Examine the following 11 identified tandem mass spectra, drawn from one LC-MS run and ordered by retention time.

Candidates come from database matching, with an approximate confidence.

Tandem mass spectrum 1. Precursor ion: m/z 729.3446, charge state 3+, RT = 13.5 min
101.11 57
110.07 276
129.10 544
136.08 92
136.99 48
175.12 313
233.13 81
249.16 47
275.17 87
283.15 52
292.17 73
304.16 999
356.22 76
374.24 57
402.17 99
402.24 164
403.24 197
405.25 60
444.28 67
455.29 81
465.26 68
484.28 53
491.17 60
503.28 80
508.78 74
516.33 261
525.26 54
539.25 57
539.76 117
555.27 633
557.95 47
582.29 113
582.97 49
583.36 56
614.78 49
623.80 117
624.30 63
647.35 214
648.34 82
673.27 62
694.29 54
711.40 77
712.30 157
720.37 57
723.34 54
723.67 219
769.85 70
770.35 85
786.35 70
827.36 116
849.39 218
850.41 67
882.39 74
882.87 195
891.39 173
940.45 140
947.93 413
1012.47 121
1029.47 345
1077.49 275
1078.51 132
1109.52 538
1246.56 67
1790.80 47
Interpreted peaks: 175.12 -> y1+ +R, 304.16 -> y2+ +E, 647.35 -> y6+, 849.39 -> y8+ +SD, 1012.47 -> y9+ +Y, 1109.52 -> y10+ +P, 555.27 -> y10++, 623.80 -> y11++ +H, 769.85 -> y13++ +EY, 827.36 -> y14++ +D, 891.39 -> y15++ +Q, 947.93 -> y16++ +I, 1029.47 -> y17++ +Y, 292.17 -> b2+ +KY, 405.25 -> b3+ +I, 648.34 -> b5+ +QD, 940.45 -> b7+ +EY, 1077.49 -> b8+ +H, 539.25 -> b8++, 770.35 -> b12++, 614.78 -> y11-H2O++, 882.39 -> y15-H2O++, 882.87 -> y15-NH3++, 101.11 -> a1+, 723.34 -> precursor-H2O+++, 723.67 -> precursor-NH3+++, 110.07 -> imm(H), 136.08 -> imm(Y)
Interpretation: KYIQDEYHPYSDGKSAER
Match confidence: almost certain, 99%
Lower-ranked matches: none
Cleavages seen: 12 of 17

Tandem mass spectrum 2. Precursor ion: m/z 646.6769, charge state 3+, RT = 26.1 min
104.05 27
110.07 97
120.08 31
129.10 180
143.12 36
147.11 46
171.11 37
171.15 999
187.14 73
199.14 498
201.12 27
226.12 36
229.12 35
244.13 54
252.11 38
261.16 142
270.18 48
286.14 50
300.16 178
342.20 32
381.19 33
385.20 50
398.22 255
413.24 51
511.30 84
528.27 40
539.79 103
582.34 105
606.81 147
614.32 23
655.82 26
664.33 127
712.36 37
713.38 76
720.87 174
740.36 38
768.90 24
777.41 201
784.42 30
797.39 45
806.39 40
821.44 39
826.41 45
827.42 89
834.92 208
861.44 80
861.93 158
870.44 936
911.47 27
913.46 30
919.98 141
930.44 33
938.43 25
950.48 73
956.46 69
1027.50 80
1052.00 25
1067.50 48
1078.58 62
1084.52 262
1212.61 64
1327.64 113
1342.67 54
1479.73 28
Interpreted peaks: 147.11 -> y1+ +K, 261.16 -> y2+ +N, 398.22 -> y3+ +H, 511.30 -> y4+ +I, 582.34 -> y5+ +A, 713.38 -> y6+ +M, 827.42 -> y7+ +N, 956.46 -> y8+ +E, 1027.50 -> y9+ +A, 1084.52 -> y10+ +G, 1212.61 -> y11+ +K, 606.81 -> y11++, 1327.64 -> y12+ +D, 664.33 -> y12++, 720.87 -> y13++ +I, 777.41 -> y14++ +L, 834.92 -> y15++ +D, 870.44 -> y16++ +A, 919.98 -> y17++ +V, 199.14 -> b2+ +VV, 270.18 -> b3+ +A, 129.10 -> y1-H2O+, 244.13 -> y2-NH3+, 381.19 -> y3-NH3+, 1067.50 -> y10-NH3+, 655.82 -> y12-NH3++, 768.90 -> y14-NH3++, 826.41 -> y15-NH3++, 861.44 -> y16-H2O++, 861.93 -> y16-NH3++, 171.15 -> a2+, 143.12 -> internal VA-CO, 171.11 -> internal VA, 201.12 -> internal DL-CO, 229.12 -> internal DL, 252.11 -> internal HN, 286.14 -> internal VAD, 300.16 -> internal ADL, 342.20 -> internal DLI, 413.24 -> internal ADLI, 104.05 -> imm(M), 110.07 -> imm(H)
Interpretation: VVADLIDKGAENMAIHNK
Match confidence: almost certain, 99%
Lower-ranked matches: none
Cleavages seen: 17 of 17

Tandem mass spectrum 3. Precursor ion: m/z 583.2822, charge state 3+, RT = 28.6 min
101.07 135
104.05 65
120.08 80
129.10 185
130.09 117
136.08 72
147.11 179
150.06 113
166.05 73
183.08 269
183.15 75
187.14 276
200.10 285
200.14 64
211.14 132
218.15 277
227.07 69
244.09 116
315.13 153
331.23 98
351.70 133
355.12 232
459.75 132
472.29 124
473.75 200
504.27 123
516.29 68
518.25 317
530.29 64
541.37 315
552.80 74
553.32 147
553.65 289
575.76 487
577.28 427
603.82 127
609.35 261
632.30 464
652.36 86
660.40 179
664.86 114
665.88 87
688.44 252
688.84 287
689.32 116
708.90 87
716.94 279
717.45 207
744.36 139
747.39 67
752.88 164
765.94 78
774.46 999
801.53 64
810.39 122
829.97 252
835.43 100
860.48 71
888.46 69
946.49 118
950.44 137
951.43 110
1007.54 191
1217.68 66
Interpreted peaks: 351.70 -> y5++, 518.25 -> y8++ +SMD, 575.76 -> y9++ +D, 632.30 -> y10++ +L, 688.84 -> y11++ +L, 752.88 -> y12++ +Q, 810.39 -> y13++ +D, 244.09 -> b2+ +QD, 744.36 -> y12-NH3++, 227.07 -> b2-NH3+, 355.12 -> b3-NH3+, 101.07 -> a1+, 577.28 -> precursor-H2O+++, 104.05 -> imm(M)
Interpretation: QDQLLDSMDLERER
Match confidence: almost certain, 99%
Lower-ranked matches: none
Cleavages seen: 7 of 13
Probable second peptide in the scan: AQDLARPGHIFPLIAK (3+), giving 147.11 -> y1+, 200.10 -> b2+, 218.15 -> y2+, 315.13 -> b3+, 331.23 -> y3+, 541.37 -> y5+, 688.44 -> y6+, 801.53 -> y7+, 946.49 -> b9+

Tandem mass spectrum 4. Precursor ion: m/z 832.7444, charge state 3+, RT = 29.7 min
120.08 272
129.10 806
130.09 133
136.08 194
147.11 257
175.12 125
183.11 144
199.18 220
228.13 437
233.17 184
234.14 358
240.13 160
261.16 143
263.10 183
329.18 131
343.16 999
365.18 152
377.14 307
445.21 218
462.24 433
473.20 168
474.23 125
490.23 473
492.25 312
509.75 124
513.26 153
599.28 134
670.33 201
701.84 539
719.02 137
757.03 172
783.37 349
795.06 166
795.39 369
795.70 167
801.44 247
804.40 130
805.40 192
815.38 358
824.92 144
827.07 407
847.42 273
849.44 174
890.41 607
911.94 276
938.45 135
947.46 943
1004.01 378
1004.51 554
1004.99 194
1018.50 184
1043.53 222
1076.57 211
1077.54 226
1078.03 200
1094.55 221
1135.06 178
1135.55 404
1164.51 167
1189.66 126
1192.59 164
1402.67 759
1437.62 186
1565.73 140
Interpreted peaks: 147.11 -> y1+ +K, 234.14 -> y2+ +S, 365.18 -> y3+ +M, 599.28 -> y5+ +SF, 670.33 -> y6+ +A, 890.41 -> y8+ +GY, 1018.50 -> y9+ +K, 509.75 -> y9++, 1402.67 -> y13+, 701.84 -> y13++, 1565.73 -> y14+ +Y, 783.37 -> y14++, 847.42 -> y15++ +K, 911.94 -> y16++ +E, 947.46 -> y17++ +A, 1004.01 -> y18++ +I, 1077.54 -> y19++ +F, 1135.06 -> y20++ +D, 757.03 -> y20+++, 228.13 -> b2+ +LN, 343.16 -> b3+ +D, 490.23 -> b4+ +F, 1094.55 -> b9+, 129.10 -> y1-H2O+, 130.09 -> y1-NH3+, 815.38 -> y7-H2O+, 938.45 -> y17-H2O++, 473.20 -> b4-NH3+, 462.24 -> a4+, 827.07 -> precursor-NH3+++, 233.17 -> internal FI-CO, 261.16 -> internal FI, 263.10 -> internal DF, 329.18 -> internal AEK, 377.14 -> internal NDF, 492.25 -> internal AEKY, 120.08 -> imm(F), 136.08 -> imm(Y), 1004.51 -> y18++ isotope, 1135.55 -> y20++ isotope
Interpretation: LNDFIAEKYPGTEKGYASFMSK
Match confidence: almost certain, 99%
Lower-ranked matches: none
Cleavages seen: 15 of 21

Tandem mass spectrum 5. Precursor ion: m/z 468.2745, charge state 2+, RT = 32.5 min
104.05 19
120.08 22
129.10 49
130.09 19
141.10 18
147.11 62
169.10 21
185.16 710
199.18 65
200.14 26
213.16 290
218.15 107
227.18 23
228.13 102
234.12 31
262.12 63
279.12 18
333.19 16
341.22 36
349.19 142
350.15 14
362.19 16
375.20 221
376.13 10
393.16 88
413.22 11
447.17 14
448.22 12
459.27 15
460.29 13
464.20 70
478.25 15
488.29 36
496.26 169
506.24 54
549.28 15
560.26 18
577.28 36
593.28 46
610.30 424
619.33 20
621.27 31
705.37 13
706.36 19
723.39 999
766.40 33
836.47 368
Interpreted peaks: 147.11 -> y1+ +K, 218.15 -> y2+ +A, 349.19 -> y3+ +M, 496.26 -> y4+ +F, 610.30 -> y5+ +N, 723.39 -> y6+ +I, 362.19 -> y6++, 836.47 -> y7+ +L, 213.16 -> b2+ +VL, 129.10 -> y1-H2O+, 130.09 -> y1-NH3+, 200.14 -> y2-H2O+, 478.25 -> y4-H2O+, 593.28 -> y5-NH3+, 706.36 -> y6-NH3+, 185.16 -> a2+, 199.18 -> internal LI-CO, 227.18 -> internal LI, 228.13 -> internal IN, 234.12 -> internal NF-CO, 262.12 -> internal NF, 279.12 -> internal FM, 341.22 -> internal LIN, 350.15 -> internal FMA, 375.20 -> internal INF, 393.16 -> internal NFM, 464.20 -> internal NFMA, 488.29 -> internal LINF, 506.24 -> internal INFM, 104.05 -> imm(M), 120.08 -> imm(F)
Interpretation: VLINFMAK
Match confidence: almost certain, 99%
Lower-ranked matches: none
Cleavages seen: 7 of 7

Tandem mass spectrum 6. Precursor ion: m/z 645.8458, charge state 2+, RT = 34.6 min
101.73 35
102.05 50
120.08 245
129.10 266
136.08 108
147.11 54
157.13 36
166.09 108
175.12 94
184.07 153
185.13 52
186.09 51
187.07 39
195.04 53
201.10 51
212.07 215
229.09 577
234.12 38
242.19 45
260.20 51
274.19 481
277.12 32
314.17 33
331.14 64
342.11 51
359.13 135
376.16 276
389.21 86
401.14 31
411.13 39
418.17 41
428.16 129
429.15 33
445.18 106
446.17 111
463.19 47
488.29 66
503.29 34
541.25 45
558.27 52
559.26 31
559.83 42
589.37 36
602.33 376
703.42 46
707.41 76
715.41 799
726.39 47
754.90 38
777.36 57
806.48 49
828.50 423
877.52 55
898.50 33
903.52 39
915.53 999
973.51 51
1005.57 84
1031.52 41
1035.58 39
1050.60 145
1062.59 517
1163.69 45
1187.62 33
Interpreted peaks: 175.12 -> y1+ +R, 274.19 -> y2+ +V, 389.21 -> y3+ +D, 488.29 -> y4+ +V, 602.33 -> y5+ +N, 715.41 -> y6+ +L, 828.50 -> y7+ +I, 915.53 -> y8+ +S, 1062.59 -> y9+ +F, 229.09 -> b2+ +NN, 376.16 -> b3+ +F, 463.19 -> b4+ +S, 898.50 -> y8-NH3+, 212.07 -> b2-NH3+, 359.13 -> b3-NH3+, 445.18 -> b4-H2O+, 446.17 -> b4-NH3+, 558.27 -> b5-H2O+, 201.10 -> a2+, 314.17 -> internal VDV, 120.08 -> imm(F)
Interpretation: NNFSILNVDVR
Match confidence: almost certain, 99%
Lower-ranked matches: none
Cleavages seen: 9 of 10
Probable second peptide in the scan: KIFSLNPFVVK (2+), giving 147.11 -> y1+, 242.19 -> b2+, 589.37 -> b5+, 703.42 -> b6+, 903.52 -> y8+, 1050.60 -> y9+, 1163.69 -> y10+

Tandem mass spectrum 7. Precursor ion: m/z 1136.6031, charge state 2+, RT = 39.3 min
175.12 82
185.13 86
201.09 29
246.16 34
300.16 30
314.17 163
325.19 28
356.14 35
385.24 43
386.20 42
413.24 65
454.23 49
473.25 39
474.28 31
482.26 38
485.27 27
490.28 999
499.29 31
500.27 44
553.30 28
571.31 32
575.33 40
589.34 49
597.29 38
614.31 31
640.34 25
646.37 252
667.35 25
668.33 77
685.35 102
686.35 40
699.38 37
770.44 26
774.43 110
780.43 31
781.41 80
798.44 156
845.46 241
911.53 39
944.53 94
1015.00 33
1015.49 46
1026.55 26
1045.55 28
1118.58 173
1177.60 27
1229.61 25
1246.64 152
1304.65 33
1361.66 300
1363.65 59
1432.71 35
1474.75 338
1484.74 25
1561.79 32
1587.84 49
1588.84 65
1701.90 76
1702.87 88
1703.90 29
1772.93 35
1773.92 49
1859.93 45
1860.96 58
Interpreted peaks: 175.12 -> y1+ +R, 246.16 -> y2+ +A, 490.28 -> y4+ +PF, 589.34 -> y5+ +V, 646.37 -> y6+ +G, 774.43 -> y7+ +Q, 845.46 -> y8+ +A, 944.53 -> y9+ +V, 1118.58 -> y10+ +C[+71.0371], 1246.64 -> y11+ +Q, 1361.66 -> y12+ +D, 1474.75 -> y13+ +I, 1587.84 -> y14+ +I, 1772.93 -> y16+ +AN, 1859.93 -> y17+ +S, 185.13 -> b2+ +LA, 314.17 -> b3+ +E, 413.24 -> b4+ +V, 500.27 -> b5+ +S, 571.31 -> b6+ +A, 685.35 -> b7+ +N, 798.44 -> b8+ +I, 911.53 -> b9+ +I, 1026.55 -> b10+ +D, 473.25 -> y4-NH3+, 1229.61 -> y11-NH3+, 482.26 -> b5-H2O+, 553.30 -> b6-H2O+, 667.35 -> b7-H2O+, 668.33 -> b7-NH3+, 780.43 -> b8-H2O+, 781.41 -> b8-NH3+, 385.24 -> a4+, 770.44 -> a8+, 201.09 -> internal AE, 300.16 -> internal AEV, 386.20 -> internal SANI, 1588.84 -> y14+ isotope, 1773.92 -> y16+ isotope
Interpretation: LAEVSANIIDQC[+71.0371]VAQGVPFAR
Match confidence: highly likely, 90%
Lower-ranked matches: none
Probable second peptide in the scan: ATAPEEIQQQMQDNITWIR (2+), giving 474.28 -> y3+, 575.33 -> y4+, 1045.55 -> y8+, 1304.65 -> y10+, 1432.71 -> y11+

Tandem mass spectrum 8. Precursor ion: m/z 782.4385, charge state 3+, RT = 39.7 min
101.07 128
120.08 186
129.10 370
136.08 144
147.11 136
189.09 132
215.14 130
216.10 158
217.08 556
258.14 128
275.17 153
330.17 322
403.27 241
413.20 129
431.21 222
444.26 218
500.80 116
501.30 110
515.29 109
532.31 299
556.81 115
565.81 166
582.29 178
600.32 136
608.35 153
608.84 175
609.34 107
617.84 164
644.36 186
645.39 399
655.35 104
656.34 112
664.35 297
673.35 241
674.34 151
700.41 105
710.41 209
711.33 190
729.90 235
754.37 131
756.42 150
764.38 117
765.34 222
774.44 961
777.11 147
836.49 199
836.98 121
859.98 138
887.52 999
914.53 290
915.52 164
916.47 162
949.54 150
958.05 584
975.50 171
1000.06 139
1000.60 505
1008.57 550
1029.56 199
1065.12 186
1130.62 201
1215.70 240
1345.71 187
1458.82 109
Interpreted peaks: 147.11 -> y1+ +K, 275.17 -> y2+ +Q, 403.27 -> y3+ +K, 532.31 -> y4+ +E, 645.39 -> y5+ +I, 774.44 -> y6+ +E, 887.52 -> y7+ +I, 444.26 -> y7++, 1000.60 -> y8+ +L, 500.80 -> y8++, 1215.70 -> y10+ +SQ, 608.35 -> y10++, 836.49 -> y14++, 914.53 -> y16++ +GV, 958.05 -> y17++ +S, 1008.57 -> y18++ +T, 1065.12 -> y19++ +L, 710.41 -> y19+++, 217.08 -> b2+ +TD, 330.17 -> b3+ +L, 431.21 -> b4+ +T, 674.34 -> b7+ +SGV, 916.47 -> b9+ +KN, 1029.56 -> b10+ +L, 515.29 -> b10++, 565.81 -> b11++ +T, 1345.71 -> b13+ +SQ, 673.35 -> b13++, 729.90 -> b14++ +L, 129.10 -> y1-H2O+, 258.14 -> y2-NH3+, 756.42 -> y6-H2O+, 949.54 -> y17-NH3++, 1000.06 -> y18-NH3++, 413.20 -> b4-H2O+, 600.32 -> b12-H2O++, 664.35 -> b13-H2O++, 189.09 -> a2+, 215.14 -> internal LT, 216.10 -> internal SQ, 101.07 -> imm(Q)
Interpretation: TDLTSGVKNLTSQLIEIEKQK
Match confidence: almost certain, 99%
Lower-ranked matches: none
Cleavages seen: 16 of 20

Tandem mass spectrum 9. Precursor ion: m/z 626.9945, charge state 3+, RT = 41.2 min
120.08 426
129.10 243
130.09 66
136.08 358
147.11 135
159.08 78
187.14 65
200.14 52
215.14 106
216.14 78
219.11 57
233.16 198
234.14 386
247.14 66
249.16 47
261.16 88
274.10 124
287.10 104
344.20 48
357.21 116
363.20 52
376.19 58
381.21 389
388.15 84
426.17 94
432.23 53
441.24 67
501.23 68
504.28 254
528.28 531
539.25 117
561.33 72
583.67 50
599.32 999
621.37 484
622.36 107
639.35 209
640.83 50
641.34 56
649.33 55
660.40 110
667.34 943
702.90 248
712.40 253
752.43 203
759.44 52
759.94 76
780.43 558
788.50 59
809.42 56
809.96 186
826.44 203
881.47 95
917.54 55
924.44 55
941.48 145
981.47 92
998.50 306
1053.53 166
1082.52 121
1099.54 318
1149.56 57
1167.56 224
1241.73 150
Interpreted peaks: 147.11 -> y1+ +K, 234.14 -> y2+ +S, 381.21 -> y3+ +F, 528.28 -> y4+ +F, 599.32 -> y5+ +A, 712.40 -> y6+ +L, 826.44 -> y7+ +N, 941.48 -> y8+ +D, 998.50 -> y9+ +G, 1099.54 -> y10+ +T, 357.21 -> b3+ +KLD, 504.28 -> b4+ +F, 667.34 -> b5+ +Y, 780.43 -> b6+ +I, 881.47 -> b7+ +T, 441.24 -> b7++, 1053.53 -> b9+ +GD, 1167.56 -> b10+ +N, 640.83 -> b11++ +L, 129.10 -> y1-H2O+, 130.09 -> y1-NH3+, 216.14 -> y2-H2O+, 363.20 -> y3-H2O+, 809.42 -> y7-NH3+, 924.44 -> y8-NH3+, 981.47 -> y9-NH3+, 1082.52 -> y10-NH3+, 649.33 -> b5-H2O+, 432.23 -> b7-H2O++, 1149.56 -> b10-H2O+, 639.35 -> a5+, 752.43 -> a6+, 159.08 -> internal TG, 187.14 -> internal IT-CO, 215.14 -> internal IT, 219.11 -> internal AF, 274.10 -> internal TGD, 287.10 -> internal GDN, 376.19 -> internal LDF, 388.15 -> internal TGDN, 426.17 -> internal DFY, 539.25 -> internal LDFY, 120.08 -> imm(F), 136.08 -> imm(Y)
Interpretation: KLDFYITGDNLAFFSK
Match confidence: almost certain, 99%
Lower-ranked matches: none
Cleavages seen: 13 of 15
Probable second peptide in the scan: LFTLYPNLEKVATTLR (3+), giving 261.16 -> b2+, 561.33 -> y5+, 660.40 -> y6+, 788.50 -> y7+, 917.54 -> y8+, 1241.73 -> y11+

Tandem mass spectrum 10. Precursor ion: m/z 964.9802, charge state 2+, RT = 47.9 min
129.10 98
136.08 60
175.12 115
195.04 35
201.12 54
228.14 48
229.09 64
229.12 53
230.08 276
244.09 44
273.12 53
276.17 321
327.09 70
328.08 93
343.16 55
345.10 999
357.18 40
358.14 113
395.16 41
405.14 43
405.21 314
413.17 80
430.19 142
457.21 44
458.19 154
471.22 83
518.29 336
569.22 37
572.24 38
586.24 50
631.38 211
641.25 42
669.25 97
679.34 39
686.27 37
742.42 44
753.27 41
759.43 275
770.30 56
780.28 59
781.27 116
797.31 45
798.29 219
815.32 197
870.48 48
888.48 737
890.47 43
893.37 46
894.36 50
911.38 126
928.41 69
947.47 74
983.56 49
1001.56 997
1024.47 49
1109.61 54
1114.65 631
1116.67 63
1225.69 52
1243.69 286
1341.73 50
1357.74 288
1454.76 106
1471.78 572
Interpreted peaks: 175.12 -> y1+ +R, 276.17 -> y2+ +T, 405.21 -> y3+ +E, 518.29 -> y4+ +L, 631.38 -> y5+ +L, 759.43 -> y6+ +Q, 888.48 -> y7+ +E, 1001.56 -> y8+ +I, 1114.65 -> y9+ +I, 1243.69 -> y10+ +E, 1357.74 -> y11+ +N, 1471.78 -> y12+ +N, 230.08 -> b2+ +DN, 345.10 -> b3+ +D, 458.19 -> b4+ +I, 686.27 -> b6+ +NN, 815.32 -> b7+ +E, 928.41 -> b8+ +I, 742.42 -> y6-NH3+, 870.48 -> y7-H2O+, 983.56 -> y8-H2O+, 1225.69 -> y10-H2O+, 1454.76 -> y12-NH3+, 327.09 -> b3-H2O+, 328.08 -> b3-NH3+, 669.25 -> b6-NH3+, 797.31 -> b7-H2O+, 798.29 -> b7-NH3+, 911.38 -> b8-NH3+, 1024.47 -> b9-NH3+, 430.19 -> a4+, 201.12 -> internal DI-CO, 228.14 -> internal IN, 229.09 -> internal NN, 229.12 -> internal DI, 244.09 -> internal NE, 343.16 -> internal NDI, 357.18 -> internal NEI, 358.14 -> internal NNE, 471.22 -> internal INNE
Interpretation: DNDINNEIIEQLLETR
Match confidence: almost certain, 99%
Lower-ranked matches: none
Cleavages seen: 14 of 15

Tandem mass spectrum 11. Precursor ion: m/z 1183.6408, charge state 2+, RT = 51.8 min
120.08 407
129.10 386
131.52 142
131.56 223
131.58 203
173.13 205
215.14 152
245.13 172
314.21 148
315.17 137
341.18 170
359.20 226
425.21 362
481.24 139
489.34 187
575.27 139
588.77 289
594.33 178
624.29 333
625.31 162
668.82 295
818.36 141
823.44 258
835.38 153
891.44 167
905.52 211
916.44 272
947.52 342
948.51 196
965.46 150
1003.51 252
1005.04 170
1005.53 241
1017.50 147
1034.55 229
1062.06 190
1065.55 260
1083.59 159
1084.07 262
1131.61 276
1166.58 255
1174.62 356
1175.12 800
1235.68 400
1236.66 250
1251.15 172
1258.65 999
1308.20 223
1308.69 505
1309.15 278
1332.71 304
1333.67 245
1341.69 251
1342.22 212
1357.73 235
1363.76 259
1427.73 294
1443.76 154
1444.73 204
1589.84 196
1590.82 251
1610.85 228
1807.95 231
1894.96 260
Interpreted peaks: 425.21 -> y3+ +YSR, 823.44 -> y7+, 1065.55 -> y9+ +IE, 1235.68 -> y11+ +GL, 1363.76 -> y12+ +K, 947.52 -> y17++, 1005.04 -> y18++ +D, 245.13 -> b2+ +MI, 1003.51 -> b9+, 1131.61 -> b10+ +K, 905.52 -> b17-NH3++, 1174.62 -> precursor-H2O++, 1175.12 -> precursor-NH3++, 1005.53 -> y18++ isotope
Interpretation: MIIDSSDKLKGLIEGLLDYSR
Match confidence: highly likely, 90%
Lower-ranked matches: none
Cleavages seen: 8 of 20

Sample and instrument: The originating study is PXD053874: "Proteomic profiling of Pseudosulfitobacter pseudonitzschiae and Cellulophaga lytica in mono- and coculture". Organisms in this study: Cellulophaga lytica and Pseudosulfitobacter pseudonitzschiae. Conditions of this sample: material: cells from agar colonies; medium: RMAR agar (1.2% agar). Enzyme: trypsin. Note that the data were acquired on Orbitrap Exploris 480 with HCD fragmentation.